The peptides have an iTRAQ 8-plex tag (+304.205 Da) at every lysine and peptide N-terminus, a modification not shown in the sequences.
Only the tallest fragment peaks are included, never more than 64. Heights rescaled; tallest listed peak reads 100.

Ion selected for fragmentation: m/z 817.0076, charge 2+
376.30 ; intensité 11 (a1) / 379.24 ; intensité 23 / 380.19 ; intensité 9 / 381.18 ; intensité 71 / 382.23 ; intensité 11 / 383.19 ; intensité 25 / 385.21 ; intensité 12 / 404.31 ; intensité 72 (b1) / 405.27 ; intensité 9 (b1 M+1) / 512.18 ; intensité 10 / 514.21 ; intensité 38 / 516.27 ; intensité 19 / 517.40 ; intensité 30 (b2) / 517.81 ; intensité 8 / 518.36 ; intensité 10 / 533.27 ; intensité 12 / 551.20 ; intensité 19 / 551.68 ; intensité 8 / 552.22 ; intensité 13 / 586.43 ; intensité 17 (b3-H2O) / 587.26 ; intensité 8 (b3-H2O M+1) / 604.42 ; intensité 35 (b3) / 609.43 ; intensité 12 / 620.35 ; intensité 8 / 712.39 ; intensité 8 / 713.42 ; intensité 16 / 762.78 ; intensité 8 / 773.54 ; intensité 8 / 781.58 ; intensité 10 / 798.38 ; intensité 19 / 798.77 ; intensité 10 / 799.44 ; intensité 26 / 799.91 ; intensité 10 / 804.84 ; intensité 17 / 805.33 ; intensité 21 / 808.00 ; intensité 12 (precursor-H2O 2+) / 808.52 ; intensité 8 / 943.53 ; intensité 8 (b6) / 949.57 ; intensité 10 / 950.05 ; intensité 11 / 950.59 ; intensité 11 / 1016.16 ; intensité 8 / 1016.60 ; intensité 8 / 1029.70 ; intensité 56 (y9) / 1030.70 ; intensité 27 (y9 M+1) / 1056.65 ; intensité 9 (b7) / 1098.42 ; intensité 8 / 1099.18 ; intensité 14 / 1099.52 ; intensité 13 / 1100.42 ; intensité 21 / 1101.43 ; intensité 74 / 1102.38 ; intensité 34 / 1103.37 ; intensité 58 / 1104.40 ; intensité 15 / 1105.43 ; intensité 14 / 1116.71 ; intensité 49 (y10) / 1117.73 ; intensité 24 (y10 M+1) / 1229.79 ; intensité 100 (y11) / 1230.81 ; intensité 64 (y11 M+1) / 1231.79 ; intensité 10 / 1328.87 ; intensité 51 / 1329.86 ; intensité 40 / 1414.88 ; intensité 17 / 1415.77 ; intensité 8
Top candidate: VLSPELLFALAR (55%)
Observed mass: 1632.001 Da

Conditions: Taxon: Mus musculus. Sample conditions: material: brain; treatment: in vivo formaldehyde crosslinking (transcardiac perfusion); extract: anti-PrP immunoprecipitation eluate (HuM-D18 Fab), tryptic peptides. Digested with trypsin. Data were collected with CID fragmentation on Orbitrap Fusion. The fragment scans are low resolution (about ±0.5 m/z).